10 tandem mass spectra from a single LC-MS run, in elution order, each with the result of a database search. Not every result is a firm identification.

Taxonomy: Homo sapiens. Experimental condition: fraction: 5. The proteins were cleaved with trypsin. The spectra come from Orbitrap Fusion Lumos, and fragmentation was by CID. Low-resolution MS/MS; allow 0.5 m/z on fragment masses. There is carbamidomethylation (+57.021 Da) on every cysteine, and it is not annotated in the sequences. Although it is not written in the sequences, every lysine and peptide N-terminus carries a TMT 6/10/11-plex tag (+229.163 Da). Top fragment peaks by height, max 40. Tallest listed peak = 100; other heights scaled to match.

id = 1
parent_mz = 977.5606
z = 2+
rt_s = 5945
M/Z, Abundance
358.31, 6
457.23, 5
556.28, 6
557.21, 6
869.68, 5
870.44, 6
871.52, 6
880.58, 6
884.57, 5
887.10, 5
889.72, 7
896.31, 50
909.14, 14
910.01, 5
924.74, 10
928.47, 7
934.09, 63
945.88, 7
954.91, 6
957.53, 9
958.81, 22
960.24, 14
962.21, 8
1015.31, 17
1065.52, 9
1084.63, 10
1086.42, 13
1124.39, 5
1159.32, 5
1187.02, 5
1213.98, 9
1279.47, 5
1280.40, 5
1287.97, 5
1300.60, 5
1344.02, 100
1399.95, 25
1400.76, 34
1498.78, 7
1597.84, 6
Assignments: 870.44: y7 | 358.31: b1 | 457.23: b2 | 556.28: b3 | 869.68: b6 | 1084.63: b8
Suggested sequence: QVVVLTNTPLEDQLR
Confidence: low

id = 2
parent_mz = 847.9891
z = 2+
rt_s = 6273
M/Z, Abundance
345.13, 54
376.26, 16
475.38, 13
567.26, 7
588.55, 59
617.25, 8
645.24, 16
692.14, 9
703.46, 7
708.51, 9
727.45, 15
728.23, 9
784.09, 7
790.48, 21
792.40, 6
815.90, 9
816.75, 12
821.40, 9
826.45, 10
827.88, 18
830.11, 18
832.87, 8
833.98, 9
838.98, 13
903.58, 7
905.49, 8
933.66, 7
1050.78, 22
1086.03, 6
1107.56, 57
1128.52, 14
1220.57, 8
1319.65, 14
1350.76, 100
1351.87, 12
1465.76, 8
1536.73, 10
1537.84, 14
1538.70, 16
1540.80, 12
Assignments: 376.26: y1 | 475.38: y2 | 588.55: y3 | 703.46: y4 | 790.48: y5 | 903.58: y6 | 1050.78: y7 | 1350.76: y11 | 345.13: b1 | 645.24: b5 | 792.40: b6 | 905.49: b7 | 1107.56: b9 | 1220.57: b10 | 1319.65: b11 | 617.25: a5 | 838.98: precursor-H2O(2+) | 1351.87: y11 M+1
Suggested sequence: N[Deamidated]GSGVFISDIVK
Confidence: very high
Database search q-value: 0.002

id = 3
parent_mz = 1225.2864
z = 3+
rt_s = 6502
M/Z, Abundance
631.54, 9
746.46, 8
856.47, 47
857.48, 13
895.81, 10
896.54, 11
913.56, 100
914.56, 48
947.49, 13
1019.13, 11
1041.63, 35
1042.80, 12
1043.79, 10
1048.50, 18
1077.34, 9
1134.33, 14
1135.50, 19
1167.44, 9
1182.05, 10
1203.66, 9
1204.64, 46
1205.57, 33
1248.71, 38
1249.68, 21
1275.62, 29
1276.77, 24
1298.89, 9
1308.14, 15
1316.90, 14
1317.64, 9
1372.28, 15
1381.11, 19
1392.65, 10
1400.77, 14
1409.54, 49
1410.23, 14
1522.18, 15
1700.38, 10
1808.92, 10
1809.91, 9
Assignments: 631.54: y5 | 856.47: y8 | 913.56: y9 | 1041.63: y10 | 1204.64: y11 | 1275.62: y12 | 746.46: b5 | 947.49: b7 | 1048.50: b8 | 1135.50: b9 | 1248.71: b10 | 1392.65: b12 | 1808.92: b16 | 1316.90: b25(2+) | 1381.11: b26(2+) | 1409.54: b27(2+) | 1522.18: b30(2+) | 896.54: y9-NH3 | 1134.33: b22-H2O(2+) | 1308.14: b25-H2O(2+) or b25-NH3(2+) | 857.48: y8 M+1 | 914.56: y9 M+1 | 1042.80: y10 M+1 | 1205.57: y11 M+1 | 1249.68: b10 M+1 | 1276.77: y12 M+1 | 1809.91: b16 M+1
Suggested sequence: SSLTQSNTSLGSDSTLSSASGSLAYQGPGAELLTR picked at isotope +1
Confidence: high
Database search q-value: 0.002

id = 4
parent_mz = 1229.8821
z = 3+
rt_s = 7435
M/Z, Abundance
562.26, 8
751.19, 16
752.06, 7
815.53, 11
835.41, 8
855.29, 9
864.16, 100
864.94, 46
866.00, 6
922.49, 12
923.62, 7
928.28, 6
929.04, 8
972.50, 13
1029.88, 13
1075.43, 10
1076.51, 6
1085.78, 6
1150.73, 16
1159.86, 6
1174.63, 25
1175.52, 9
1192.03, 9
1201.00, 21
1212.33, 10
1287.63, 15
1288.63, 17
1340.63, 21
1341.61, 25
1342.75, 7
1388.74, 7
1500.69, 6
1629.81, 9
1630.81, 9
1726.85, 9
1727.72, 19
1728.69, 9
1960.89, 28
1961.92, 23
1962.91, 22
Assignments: 562.26: y4 | 835.41: y7 | 922.49: y8 | 1340.63: y12 | 1500.69: y13 | 751.19: y13(2+) | 864.16: y15(2+) | 928.28: y16(2+) | 1201.00: y21(2+) | 1075.43: b8 | 1174.63: b9 | 1287.63: b10 | 1388.74: b11 | 1960.89: b16 | 1727.72: b14-NH3 | 815.53: y14(2+) or b13(2+) | 855.29: y15-H2O(2+) or y15-NH3(2+) | 1029.88: b17(2+) or y18(2+) | 1629.81: b13 or y14 | 1726.85: y15 or b14-H2O | 923.62: y8 M+1 | 1076.51: b8 M+1 | 1175.52: b9 M+1 | 1728.69: b14-NH3 M+1 | 1961.92: b16 M+1
Suggested sequence: NDGDSIEDVLTQIDSEPECPSSFSSADNLCR picked at isotope +1
Confidence: high
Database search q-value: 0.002

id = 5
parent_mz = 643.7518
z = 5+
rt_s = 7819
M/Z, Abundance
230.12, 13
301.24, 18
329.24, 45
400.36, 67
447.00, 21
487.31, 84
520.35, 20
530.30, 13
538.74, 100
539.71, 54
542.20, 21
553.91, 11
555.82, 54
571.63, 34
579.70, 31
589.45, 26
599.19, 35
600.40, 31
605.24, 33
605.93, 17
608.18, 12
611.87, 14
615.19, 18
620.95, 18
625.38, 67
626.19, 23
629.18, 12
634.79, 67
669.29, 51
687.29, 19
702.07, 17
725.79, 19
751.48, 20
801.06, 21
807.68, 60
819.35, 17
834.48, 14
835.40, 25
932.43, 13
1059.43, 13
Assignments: 589.45: y9(2+) | 807.68: y13(2+) | 538.74: y13(3+) | 571.63: y14(3+) | 669.29: y16(3+) | 835.40: b5 | 520.35: b7(2+) | 751.48: b11(2+) | 801.06: b12(2+)
Suggested sequence: DM[Oxidation]ETIGFAVYEVPPELVGQPAVHLK picked at isotope +1
Confidence: very high
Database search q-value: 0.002

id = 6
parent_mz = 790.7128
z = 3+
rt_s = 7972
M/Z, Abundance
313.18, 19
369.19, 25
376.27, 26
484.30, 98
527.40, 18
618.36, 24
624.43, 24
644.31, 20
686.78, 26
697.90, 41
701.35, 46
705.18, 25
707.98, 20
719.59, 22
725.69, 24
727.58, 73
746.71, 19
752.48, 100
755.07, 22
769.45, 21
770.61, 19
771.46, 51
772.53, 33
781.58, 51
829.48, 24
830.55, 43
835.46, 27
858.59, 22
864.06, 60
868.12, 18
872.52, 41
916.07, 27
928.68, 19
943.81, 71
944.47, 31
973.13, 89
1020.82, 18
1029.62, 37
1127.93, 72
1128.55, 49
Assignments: 484.30: y4 | 644.31: y5 | 701.35: y6 | 829.48: y7 | 527.40: b3 | 727.58: b5 | 858.59: b6 | 624.43: b9(2+) | 697.90: b10(2+) | 771.46: b11(2+) | 835.46: b12(2+) | 864.06: b13(2+) | 943.81: b14(2+) | 1127.93: b17(2+) | 369.19: y3-H2O
Suggested sequence: ALITVMCNDFFQGCPDRP
Confidence: high
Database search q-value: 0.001 | Cleavage: one end was not made by the enzyme

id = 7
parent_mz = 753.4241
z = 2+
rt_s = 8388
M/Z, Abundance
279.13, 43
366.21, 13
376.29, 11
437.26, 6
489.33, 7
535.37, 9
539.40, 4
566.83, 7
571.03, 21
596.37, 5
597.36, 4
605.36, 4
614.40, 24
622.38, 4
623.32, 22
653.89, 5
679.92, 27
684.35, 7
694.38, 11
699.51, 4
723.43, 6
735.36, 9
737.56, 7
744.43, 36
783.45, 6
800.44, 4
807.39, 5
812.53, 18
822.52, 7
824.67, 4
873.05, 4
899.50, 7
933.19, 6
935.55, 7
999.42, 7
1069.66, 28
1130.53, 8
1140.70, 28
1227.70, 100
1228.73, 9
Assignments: 279.13: y2 | 366.21: y3 | 437.26: y4 | 694.38: y7 | 807.39: y8 | 935.55: y10 | 699.51: b5 | 812.53: b6 | 899.50: b7 | 1069.66: b9 | 1140.70: b10 | 1227.70: b11 | 744.43: precursor-H2O(2+) | 1228.73: b11 M+1
Suggested sequence: DLLGAISGIASPY
Confidence: very high
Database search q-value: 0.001 | Cleavage: one end was not made by the enzyme

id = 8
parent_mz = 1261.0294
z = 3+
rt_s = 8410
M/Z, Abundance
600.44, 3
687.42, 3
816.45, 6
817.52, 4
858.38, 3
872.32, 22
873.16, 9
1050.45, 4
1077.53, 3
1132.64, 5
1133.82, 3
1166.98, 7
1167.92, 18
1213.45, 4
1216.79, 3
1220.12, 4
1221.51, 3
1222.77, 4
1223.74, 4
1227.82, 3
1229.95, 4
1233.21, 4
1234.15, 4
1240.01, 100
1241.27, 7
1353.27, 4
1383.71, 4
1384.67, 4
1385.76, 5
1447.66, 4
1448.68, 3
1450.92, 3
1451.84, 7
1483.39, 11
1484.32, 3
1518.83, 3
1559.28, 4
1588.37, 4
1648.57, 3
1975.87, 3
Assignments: 1077.53: y9 | 1221.51: y11 | 1447.66: y13 | 1518.83: y14 | 600.44: b4 | 687.42: b5 | 816.45: b6 | 1385.76: b11 | 872.32: b12(2+) | 1448.68: y13 M+1
Suggested sequence: SAVLSEPVLFLKPSTAYAPEGSPILM[Oxidation]PAYTR picked at isotope +1
Confidence: high
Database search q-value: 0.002

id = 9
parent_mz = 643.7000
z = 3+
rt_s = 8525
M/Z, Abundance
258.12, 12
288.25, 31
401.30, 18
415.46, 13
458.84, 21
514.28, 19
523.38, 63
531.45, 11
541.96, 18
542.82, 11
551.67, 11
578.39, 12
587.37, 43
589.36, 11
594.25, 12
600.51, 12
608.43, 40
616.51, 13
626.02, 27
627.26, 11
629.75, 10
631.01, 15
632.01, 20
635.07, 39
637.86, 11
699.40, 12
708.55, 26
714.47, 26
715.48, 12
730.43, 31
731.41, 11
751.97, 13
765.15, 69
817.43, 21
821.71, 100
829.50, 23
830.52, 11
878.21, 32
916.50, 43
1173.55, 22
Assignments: 288.25: y2 | 401.30: y3 | 514.28: y4 | 714.47: y6 | 600.51: y11(2+) | 730.43: b5 | 829.50: b6 | 415.46: b6(2+) | 551.67: b9(2+) | 608.43: b10(2+) | 708.55: b12(2+) | 765.15: b13(2+) | 821.71: b14(2+) | 878.21: b15(2+) | 541.96: y10-H2O(2+) | 635.07: b11-H2O(2+) | 699.40: b12-H2O(2+) | 637.86: precursor-H2O(3+) | 715.48: y6 M+1 | 731.41: b5 M+1 | 830.52: b6 M+1
Suggested sequence: QN[Deamidated]GTVVGTDIAELLLR
Confidence: moderate
Runners-up: Q[Deamidated]NGTVVGTDIAELLLR - very low
Localization is not certain.

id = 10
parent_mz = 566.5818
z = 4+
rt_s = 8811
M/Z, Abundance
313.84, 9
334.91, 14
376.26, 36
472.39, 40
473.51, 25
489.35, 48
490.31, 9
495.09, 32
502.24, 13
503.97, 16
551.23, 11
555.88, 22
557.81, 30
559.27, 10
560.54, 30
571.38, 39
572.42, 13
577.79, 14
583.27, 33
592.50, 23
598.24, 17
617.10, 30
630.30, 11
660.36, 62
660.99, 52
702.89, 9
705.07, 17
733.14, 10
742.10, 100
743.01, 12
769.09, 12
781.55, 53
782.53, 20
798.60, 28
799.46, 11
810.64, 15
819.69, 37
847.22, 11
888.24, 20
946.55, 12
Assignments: 376.26: y1 | 489.35: y2 | 313.84: y3(2+) | 503.97: y6(2+) | 560.54: y7(2+) | 617.10: y8(2+) | 660.36: y9(2+) | 742.10: y10(2+) | 495.09: y10(3+) | 798.60: y11(2+) | 847.22: y12(2+) | 598.24: y13(3+) | 472.39: b2 | 571.38: b3 | 781.55: b5 | 705.07: b10(2+) | 769.09: b11(2+) | 819.69: b12(2+) | 888.24: b13(2+) | 810.64: b12-H2O(2+) | 490.31: y2 M+1 | 572.42: b3 M+1 | 782.53: b5 M+1
Suggested sequence: IEVPLYSLLEQTHLK with a sodium ion in place of a proton (+21.982 Da); the site is not settled
Confidence: high